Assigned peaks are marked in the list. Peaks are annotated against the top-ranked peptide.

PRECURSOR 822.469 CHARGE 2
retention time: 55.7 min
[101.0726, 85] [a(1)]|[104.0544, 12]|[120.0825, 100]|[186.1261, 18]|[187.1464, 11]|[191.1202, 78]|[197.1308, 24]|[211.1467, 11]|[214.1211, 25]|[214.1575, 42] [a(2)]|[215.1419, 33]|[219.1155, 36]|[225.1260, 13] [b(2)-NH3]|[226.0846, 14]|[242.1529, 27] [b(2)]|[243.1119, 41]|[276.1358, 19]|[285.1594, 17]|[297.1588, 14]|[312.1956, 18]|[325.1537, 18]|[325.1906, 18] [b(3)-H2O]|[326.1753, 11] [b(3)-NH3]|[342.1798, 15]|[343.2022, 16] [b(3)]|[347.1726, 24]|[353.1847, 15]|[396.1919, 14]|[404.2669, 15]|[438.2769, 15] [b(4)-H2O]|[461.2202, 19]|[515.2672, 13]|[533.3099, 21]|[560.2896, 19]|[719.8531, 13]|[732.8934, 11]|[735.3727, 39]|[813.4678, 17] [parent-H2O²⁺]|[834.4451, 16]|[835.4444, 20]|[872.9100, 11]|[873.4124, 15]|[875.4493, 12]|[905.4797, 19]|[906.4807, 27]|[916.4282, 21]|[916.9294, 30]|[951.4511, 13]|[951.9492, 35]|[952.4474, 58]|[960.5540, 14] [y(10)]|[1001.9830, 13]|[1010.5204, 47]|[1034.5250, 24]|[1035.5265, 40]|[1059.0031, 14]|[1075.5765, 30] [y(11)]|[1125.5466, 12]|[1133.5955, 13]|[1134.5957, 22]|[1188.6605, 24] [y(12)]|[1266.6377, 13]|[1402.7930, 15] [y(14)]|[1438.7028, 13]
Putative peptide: QITIIDGSALTLAAEK
Reliability: high
Chemical formula: C72H126N18O25; Theoretical neutral mass: 1642.9142 Da; Intensity explained: 21%; Source protein: ADP-dependent (S)-NAD(P)H-hydrate dehydratase (nnrD, A0AB35G0Z7); Protein positions: 118-133; Protein's organism: Leuconostoc gelidum; Neutral mass: 1642.923 Da; Residues the ladder does not order: Q1-I2, G7-K16

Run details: The sample: material: bacterial cells; medium: meat simulation medium; time: exponential growth phase. Proteins were digested with trypsin. MS/MS on Q Exactive HF-X, fragmentation by HCD.